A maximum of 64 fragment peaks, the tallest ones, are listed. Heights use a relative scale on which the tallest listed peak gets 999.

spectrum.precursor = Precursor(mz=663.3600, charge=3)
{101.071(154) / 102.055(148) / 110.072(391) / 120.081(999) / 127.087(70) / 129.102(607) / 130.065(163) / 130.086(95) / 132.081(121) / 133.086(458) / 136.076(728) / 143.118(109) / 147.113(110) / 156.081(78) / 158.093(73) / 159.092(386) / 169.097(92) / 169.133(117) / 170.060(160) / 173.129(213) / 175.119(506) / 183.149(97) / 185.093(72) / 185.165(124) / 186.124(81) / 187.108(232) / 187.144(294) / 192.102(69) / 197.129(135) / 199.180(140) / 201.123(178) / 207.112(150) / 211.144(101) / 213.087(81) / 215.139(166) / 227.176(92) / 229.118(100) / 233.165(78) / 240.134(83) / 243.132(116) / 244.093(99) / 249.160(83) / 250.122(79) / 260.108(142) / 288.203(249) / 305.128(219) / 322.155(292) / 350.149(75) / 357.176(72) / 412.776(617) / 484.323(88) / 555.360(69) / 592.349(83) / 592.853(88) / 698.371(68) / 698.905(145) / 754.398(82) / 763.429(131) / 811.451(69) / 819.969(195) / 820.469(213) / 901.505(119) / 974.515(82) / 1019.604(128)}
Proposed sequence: WYLENVFPDLRAPIVR
Confidence: fairly high
Chemical formula: C95H142N24O23
Matched intensity: 54%
Cleavages seen: 9 of 15
Source protein: Polypeptide N-acetylgalactosaminyltransferase 5 (GALNT5, Q7Z7M9)
Species: Homo sapiens
Residues the ladder does not order: N5-V6, F7-D9, L10-R11, P13-V15
Fragment matches:
{101.071(154) [?] / 102.055(148) [imm. E] / 110.072(391) [?] / 120.081(999) [imm. F] / 127.087(70) [?] / 129.102(607) [?] / 130.065(163) [?] / 130.086(95) [?] / 132.081(121) [?] / 133.086(458) [?] / 136.076(728) [imm. Y] / 143.118(109) [?] / 147.113(110) [?] / 156.081(78) [?] / 158.093(73) [y1-17] / 159.092(386) [imm. W] / 169.097(92) [int. AP] / 169.133(117) [?] / 170.060(160) [?] / 173.129(213) [?] / 175.119(506) [y1] / 183.149(97) [int. PI-28] / 185.093(72) [int. PD-28] / 185.165(124) [?] / 186.124(81) [?] / 187.108(232) [?] / 187.144(294) [?] / 192.102(69) [?] / 197.129(135) [?] / 199.180(140) [?] / 201.123(178) [int. DL-28] / 207.112(150) [?] / 211.144(101) [int. PI] / 213.087(81) [int. PD] / 215.139(166) [int. LE-28] / 227.176(92) [?] / 229.118(100) [int. DL] / 233.165(78) [?] / 240.134(83) [?] / 243.132(116) [int. LE] / 244.093(99) [int. EN] / 249.160(83) [?] / 250.122(79) [?] / 260.108(142) [?] / 288.203(249) [?] / 305.128(219) [?] / 322.155(292) [a2] / 350.149(75) [b2] / 357.176(72) [int. LEN] / 412.776(617) [y7(2+)] / 484.323(88) [y4] / 555.360(69) [y5] / 592.349(83) [y10(2+)] / 592.853(88) [y10(2+) 13C] / 698.371(68) [?] / 698.905(145) [y12(2+)] / 754.398(82) [?] / 763.429(131) [y13(2+)] / 811.451(69) [y14-17(2+)] / 819.969(195) [y14(2+)] / 820.469(213) [y14(2+) 13C] / 901.505(119) [y15(2+)] / 974.515(82) [?] / 1019.604(128) [y9-17]}

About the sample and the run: Species: Homo sapiens. Experimental condition: material: primary fibroblasts; treatment: untreated control; extract: cytoplasmic fraction; method: LC-MS/MS data-dependent, Q Exactive, label-free. The digestion used trypsin. These are HCD spectra.